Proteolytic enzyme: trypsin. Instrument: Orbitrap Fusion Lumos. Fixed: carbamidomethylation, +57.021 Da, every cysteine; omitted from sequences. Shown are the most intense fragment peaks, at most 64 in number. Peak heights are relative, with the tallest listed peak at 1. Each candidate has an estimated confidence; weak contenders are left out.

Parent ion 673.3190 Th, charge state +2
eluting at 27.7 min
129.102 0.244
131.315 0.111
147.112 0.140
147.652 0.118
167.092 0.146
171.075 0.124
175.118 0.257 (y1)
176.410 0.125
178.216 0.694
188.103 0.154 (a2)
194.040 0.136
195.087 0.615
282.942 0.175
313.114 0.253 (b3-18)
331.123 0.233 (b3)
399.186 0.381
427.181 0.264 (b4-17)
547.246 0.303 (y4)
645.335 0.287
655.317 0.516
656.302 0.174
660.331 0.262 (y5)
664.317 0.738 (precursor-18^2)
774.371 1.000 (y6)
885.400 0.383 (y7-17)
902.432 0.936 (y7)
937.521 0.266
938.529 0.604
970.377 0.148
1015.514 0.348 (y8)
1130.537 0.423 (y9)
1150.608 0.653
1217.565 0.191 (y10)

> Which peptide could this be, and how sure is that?
#1 QSDIQNLNEER: 99%